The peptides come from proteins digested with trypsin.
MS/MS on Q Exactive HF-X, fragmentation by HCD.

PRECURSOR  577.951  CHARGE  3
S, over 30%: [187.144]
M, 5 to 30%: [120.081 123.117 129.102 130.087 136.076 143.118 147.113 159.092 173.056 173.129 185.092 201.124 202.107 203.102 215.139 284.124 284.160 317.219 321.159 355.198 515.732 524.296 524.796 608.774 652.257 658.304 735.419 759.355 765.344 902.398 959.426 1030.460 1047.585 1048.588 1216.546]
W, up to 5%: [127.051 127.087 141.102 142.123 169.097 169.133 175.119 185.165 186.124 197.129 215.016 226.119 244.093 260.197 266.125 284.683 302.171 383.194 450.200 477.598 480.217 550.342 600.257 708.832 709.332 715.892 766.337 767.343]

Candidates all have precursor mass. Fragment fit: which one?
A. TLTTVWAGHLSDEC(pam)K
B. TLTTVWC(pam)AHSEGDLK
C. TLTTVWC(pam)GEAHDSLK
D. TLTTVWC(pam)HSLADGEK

The answer is TLTTVWAGHLSDEC(pam)K, option A. Matches (b and y ions) = 16 for A, 10 for B, 10 for C and 9 for D.

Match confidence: 90%
What each peak is:
| m/z | ion |
|---|---|
| 147.113 | y1 |
| 321.159 | y2 |
| 450.200 | y3 |
| 652.257 | y5 |
| 765.344 | y6 |
| 902.398 | y7 |
| 959.426 | y8 |
| 480.217 | y8++ |
| 1030.460 | y9 |
| 515.732 | y9++ |
| 1216.546 | y10 |
| 608.774 | y10++ |
| 658.304 | y11++ |
| 708.832 | y12++ |
| 759.355 | y13++ |
| 215.139 | b2 |
| 129.102 | y1-H2O |
| 130.087 | y1-NH3 |
| 600.257 | y10-NH3++ |
| 197.129 | b2-H2O |
| 187.144 | a2 |
| 173.129 | internal-TV-CO |
| 185.092 | internal-TT-H2O |
| 201.124 | internal-TV |
| 203.102 | internal-TT |
| 266.125 | internal-AGH |
| 284.160 | internal-TTV-H2O |
| 302.171 | internal-TTV |
| 159.092 | imm W |
| 709.332 | y12++ iso1 |